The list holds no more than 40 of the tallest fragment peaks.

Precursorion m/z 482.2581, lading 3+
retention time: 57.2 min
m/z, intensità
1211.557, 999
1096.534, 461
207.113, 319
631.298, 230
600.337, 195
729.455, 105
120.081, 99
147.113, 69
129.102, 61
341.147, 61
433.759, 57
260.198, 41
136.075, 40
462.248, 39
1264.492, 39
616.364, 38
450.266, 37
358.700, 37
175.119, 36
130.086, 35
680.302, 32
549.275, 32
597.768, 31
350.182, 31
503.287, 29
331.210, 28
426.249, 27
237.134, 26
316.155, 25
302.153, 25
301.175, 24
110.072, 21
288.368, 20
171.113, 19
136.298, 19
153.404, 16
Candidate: M(ox)RVNNLTPQDLK [0.90]
Mods: oxidation on M1 | Formula: C60H105N19O20S | Calculated mass: 1443.7504 Da | Precursor mass error: +1.4 ppm | Precursor neutral mass: 1443.752 Da | Residues the ladder does not order: M1-N5, L6-T7, Q9-D10
Ions assigned:
| m/z | ion |
|---|---|
| 129.10 | y1-H2O+ |
| 130.09 | y1-NH3+ |
| 147.11 | y1+ |
| 260.20 | y2+ |
| 316.16 | b5++ |
| 503.29 | y4+ |
| 600.34 | y5+ |
| 631.30 | b5+ |
Apparently also in the isolation window: SFDGRGNYSMGVR [z=3] - y1+ 175.12, y3+ 331.21, y4+ 462.25, y10+ 1096.53, y11+ 1211.56

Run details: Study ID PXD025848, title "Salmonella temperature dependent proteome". Taxon: Salmonella enterica subsp. enterica serovar Typhimurium str. 14028S. Experimental condition: strain: 14028s (NCTC 12023); genotype: wild type; material: whole cell lysate; treatment: growth temperature 20 °C; medium: LB medium. The digesting enzyme was trypsin. Acquisition was done on Q Exactive.